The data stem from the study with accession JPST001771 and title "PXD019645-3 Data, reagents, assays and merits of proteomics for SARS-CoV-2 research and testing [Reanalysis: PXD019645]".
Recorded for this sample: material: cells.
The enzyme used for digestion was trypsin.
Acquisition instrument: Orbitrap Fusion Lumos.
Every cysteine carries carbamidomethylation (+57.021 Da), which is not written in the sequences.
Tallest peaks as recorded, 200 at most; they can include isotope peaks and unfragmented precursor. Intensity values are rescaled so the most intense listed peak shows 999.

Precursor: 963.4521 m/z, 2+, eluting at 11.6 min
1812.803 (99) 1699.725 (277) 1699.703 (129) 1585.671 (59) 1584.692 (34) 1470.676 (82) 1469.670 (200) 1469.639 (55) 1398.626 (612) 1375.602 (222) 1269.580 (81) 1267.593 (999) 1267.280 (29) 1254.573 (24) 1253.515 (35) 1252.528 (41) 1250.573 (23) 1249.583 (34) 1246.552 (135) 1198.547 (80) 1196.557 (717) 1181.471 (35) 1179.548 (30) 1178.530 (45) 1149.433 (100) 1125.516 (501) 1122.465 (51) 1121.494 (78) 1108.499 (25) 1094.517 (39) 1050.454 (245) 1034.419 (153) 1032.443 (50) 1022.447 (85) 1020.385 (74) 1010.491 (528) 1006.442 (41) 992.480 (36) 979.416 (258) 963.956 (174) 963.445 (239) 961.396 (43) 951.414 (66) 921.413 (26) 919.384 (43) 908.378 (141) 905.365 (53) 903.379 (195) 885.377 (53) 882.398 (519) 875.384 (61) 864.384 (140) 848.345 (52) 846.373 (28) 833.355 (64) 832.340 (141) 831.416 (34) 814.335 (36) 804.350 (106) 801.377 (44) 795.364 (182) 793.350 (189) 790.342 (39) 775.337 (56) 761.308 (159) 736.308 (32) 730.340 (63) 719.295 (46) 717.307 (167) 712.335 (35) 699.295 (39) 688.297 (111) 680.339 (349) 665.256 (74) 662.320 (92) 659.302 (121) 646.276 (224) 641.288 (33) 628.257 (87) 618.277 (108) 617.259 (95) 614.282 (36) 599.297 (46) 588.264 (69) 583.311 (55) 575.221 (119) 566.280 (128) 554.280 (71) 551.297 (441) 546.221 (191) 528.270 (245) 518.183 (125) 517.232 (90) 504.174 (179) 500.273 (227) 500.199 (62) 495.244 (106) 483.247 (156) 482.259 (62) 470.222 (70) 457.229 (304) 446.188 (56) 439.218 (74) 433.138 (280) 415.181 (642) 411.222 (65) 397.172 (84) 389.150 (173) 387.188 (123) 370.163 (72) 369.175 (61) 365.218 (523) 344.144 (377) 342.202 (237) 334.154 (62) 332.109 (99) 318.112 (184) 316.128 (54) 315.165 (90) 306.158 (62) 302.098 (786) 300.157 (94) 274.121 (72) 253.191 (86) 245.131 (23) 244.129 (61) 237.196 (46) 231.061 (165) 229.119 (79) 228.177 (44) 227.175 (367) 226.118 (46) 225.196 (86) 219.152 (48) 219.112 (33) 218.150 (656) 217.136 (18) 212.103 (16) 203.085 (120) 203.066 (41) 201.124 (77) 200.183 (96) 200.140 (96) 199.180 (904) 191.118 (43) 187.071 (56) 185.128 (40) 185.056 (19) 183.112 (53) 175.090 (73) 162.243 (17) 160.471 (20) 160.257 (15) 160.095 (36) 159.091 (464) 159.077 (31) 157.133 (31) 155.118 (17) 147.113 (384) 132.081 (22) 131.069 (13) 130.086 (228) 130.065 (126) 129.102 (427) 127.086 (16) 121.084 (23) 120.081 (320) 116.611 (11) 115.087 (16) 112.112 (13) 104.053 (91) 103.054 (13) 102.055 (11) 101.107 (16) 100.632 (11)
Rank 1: LLDDAMAADKSDEWFAK
Assignment confidence: almost certain
Calculated mass: 1924.8877 Da; Error: +1.0 ppm; Cleavages seen: 16 of 16; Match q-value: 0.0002; Observed mass: 1924.890 Da
Ions assigned: 147.113 -> y1 | 218.150 -> y2 | 365.218 -> y3 | 551.297 -> y4 | 680.339 -> y5 | 795.364 -> y6 | 882.398 -> y7 | 1010.491 -> y8 | 1125.516 -> y9 | 1196.557 -> y10 | 1267.593 -> y11 | 1398.626 -> y12 | 1469.670 -> y13 | 1584.692 -> y14 | 1699.725 -> y15 | 1812.803 -> y16 | 227.175 -> b2 | 342.202 -> b3 | 457.229 -> b4 | 528.270 -> b5 | 659.302 -> b6 | 730.340 -> b7 | 801.377 -> b8 | 1246.552 -> b12 | 1375.602 -> b13 | 129.102 -> y1-H2O | 130.086 -> y1-NH3 | 200.140 -> y2-H2O | 201.124 -> y2-NH3 | 864.384 -> y7-H2O | 992.480 -> y8-H2O | 1108.499 -> y9-NH3 | 1249.583 -> y11-H2O | 439.218 -> b4-H2O | 712.335 -> b7-H2O | 846.373 -> b15-NH3 2+ | 199.180 -> a2 | 500.273 -> a5 | 963.445 -> precursor 2+ | 159.077 -> DA-CO internal | 175.090 -> AM-CO internal | 185.056 -> SD-H2O internal | 187.071 -> DA internal | 191.118 -> FA-CO internal | 203.066 -> SD internal | 203.085 -> AM internal | 219.112 -> FA internal | 229.119 -> LD internal | 231.061 -> DD internal | 244.129 -> DK internal | 274.121 -> AMA internal | 302.098 -> DDA internal | 306.158 -> WF-CO internal | 315.165 -> ADK internal | 316.128 -> EW internal | 318.112 -> DAM internal | 332.109 -> SDE internal | 334.154 -> WF internal | 344.144 -> LDD internal | 389.150 -> DAMA internal | 415.181 -> LDDA internal | 433.138 -> DDAM internal | 446.188 -> DKSD internal | 101.107 -> imm(K) | 102.055 -> imm(E) | 104.053 -> imm(M) | 120.081 -> imm(F) | 159.091 -> imm(W) | 121.084 -> imm(F) isotope | 160.095 -> imm(W) isotope | 200.183 -> a2 isotope | 219.152 -> y2 isotope | 228.177 -> b2 isotope | 245.131 -> DK internal isotope | 1470.676 -> y13 isotope